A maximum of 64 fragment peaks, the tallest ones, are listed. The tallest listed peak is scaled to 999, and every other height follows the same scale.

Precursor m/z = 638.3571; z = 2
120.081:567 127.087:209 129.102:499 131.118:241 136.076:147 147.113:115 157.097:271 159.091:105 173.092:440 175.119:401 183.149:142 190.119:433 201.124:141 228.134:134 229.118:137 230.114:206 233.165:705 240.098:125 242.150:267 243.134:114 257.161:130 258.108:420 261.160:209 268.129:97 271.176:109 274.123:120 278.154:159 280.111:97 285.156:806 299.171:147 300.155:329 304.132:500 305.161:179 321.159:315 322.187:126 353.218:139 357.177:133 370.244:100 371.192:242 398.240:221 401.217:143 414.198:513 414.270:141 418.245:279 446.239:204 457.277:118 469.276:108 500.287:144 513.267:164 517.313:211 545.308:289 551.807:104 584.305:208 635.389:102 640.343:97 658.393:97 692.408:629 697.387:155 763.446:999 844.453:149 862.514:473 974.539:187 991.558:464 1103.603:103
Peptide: (+43.01)-IQEVAGSLIFR
Assignment confidence: 0.99
Mods: carbamylation on the N-terminus; Calculated mass: 1274.6983 Da; Precursor error: +1.1 ppm; Explained intensity: 60%; Cleavages seen: 8 of 10; From protein: Resistin (RETN, Q9HD89); Residues: 32-42; Organism: Homo sapiens
Assigned peaks: y7 = 763.446, b2 = 285.156, internal IF-CO = 233.165, y6 = 692.408, imm F = 120.081, b3 = 414.198, a1 = 129.102, y8 = 862.514, y9 = 991.558, internal QE = 258.108, y1 = 175.119, internal EVA = 300.155, y3-NH3 = 418.245, b1 = 157.097, internal IF = 261.160, b5 = 584.305, internal QE-CO = 230.114, y9-NH3 = 974.539, y2-NH3 = 305.161, b4 = 513.267, internal SL = 201.124, internal EV = 229.118, internal VAG = 228.134, internal QEV = 357.177, a2 = 257.161, y2 = 322.187, internal QE-H2O = 240.098, y5 = 635.389, b2-NH3 = 268.129

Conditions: Source species: Homo sapiens. Conditions of this sample: clinical group: histologically normal; time: adult; material: monocytes; extract: basic reversed-phase peptide fractionation; method: basic reversed-phase fractionation, LTQ Orbitrap Elite; fraction: 05. The protease here was trypsin. Precursor fragmentation: HCD.